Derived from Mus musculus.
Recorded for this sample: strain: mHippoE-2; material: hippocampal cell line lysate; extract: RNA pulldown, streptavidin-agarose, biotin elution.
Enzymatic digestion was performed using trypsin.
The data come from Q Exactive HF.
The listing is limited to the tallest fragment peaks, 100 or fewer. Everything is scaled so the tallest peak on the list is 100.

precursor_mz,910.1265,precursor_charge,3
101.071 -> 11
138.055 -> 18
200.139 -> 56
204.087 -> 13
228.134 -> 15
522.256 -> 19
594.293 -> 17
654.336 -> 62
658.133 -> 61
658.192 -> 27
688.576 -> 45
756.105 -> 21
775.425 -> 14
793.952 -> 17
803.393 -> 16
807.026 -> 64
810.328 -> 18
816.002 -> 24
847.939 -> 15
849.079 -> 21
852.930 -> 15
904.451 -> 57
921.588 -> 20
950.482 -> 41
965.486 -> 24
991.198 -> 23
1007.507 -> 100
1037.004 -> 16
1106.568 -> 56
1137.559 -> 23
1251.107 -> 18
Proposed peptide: QVEVTVHKGDQC(cam)QLVGPAQPSHWK
Confidence in the match: 90%
Mods: carbamidomethylation on C12 | Formula: C119H186N36O36S | Theoretical neutral mass: 2727.3551 Da | Error: +0.9 ppm | Explained intensity: 51% | Bond coverage: 6 of 23 | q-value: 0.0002 | Source protein: Plectin (Plec, Q9QXS1) | Position in protein: 962-985 | Protein's organism: Mus musculus | Observed mass: 2727.358 Da | Order taken from the database: Q1-V2, E3-V6, H7-L14, P17-Q19, P20-K24
Explained peaks: a1 (101.071) | a2 (200.139) | b2 (228.134) | y5 (654.336) | b14-NH3++ (803.393) | b15-NH3++ (852.930) | prec-NH3+++ (904.451) | y8 (950.482) | b18-NH3++ (965.486) | y9 (1007.507) | y18++ (1037.004) | y10 (1106.568) | y22++ (1251.107)